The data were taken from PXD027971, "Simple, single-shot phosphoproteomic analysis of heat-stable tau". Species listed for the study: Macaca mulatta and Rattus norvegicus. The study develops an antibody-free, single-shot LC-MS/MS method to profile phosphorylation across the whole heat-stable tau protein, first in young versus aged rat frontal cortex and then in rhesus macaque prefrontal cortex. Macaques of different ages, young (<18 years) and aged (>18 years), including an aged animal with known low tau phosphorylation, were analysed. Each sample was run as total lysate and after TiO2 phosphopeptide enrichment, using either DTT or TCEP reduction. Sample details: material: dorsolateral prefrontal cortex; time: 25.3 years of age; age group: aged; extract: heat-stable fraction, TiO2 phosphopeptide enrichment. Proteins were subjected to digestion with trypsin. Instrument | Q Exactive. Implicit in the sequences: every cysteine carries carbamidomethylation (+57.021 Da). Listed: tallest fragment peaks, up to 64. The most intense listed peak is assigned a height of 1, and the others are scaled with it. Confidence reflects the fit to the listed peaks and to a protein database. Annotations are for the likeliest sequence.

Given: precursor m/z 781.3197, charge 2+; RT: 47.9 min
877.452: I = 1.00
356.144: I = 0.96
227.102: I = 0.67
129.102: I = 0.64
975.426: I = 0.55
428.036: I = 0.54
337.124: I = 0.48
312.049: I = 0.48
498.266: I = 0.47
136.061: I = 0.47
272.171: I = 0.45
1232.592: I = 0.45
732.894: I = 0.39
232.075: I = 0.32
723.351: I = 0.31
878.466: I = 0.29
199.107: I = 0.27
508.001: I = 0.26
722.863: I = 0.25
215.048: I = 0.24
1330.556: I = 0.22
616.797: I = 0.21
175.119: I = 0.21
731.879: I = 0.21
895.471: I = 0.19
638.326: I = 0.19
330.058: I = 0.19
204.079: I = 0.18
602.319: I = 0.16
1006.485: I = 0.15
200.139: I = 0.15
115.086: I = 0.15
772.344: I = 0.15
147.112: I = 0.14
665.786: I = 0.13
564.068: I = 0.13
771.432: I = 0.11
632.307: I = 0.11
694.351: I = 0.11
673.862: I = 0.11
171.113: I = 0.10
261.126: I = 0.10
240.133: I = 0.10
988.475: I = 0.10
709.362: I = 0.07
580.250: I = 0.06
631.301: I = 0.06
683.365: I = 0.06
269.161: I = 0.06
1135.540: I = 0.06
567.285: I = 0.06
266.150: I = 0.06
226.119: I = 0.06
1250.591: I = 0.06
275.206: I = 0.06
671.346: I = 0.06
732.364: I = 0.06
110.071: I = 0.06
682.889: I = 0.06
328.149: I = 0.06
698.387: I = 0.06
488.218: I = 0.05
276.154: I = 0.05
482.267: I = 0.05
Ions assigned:
175.119: y1 +R
272.171: y2 +P
498.266: y4 +PE
975.426: y9
488.218: y9(2+)
1330.556: y12 +PEE
665.786: y12(2+)
232.075: b2 +AC
567.285: y5-H3PO4
638.326: y6-H3PO4
709.362: y7-H3PO4
877.452: y9-H3PO4
1006.485: y10-H3PO4
1135.540: y11-H3PO4
1232.592: y12-H3PO4
616.797: y12-H3PO4(2+)
204.079: a2
240.133: PAA internal
356.144: PEE internal
Sequence: ACPEEPAAAS(ph)PEPR
Estimated confidence: very strong
Alternatives: none in contention
Mods: phosphorylation on S10 | Molecular formula: C61H97N18O26PS | Precursor mass error: -2.0 ppm | Bond coverage: 5 of 13 | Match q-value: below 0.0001 | Organism: Macaca mulatta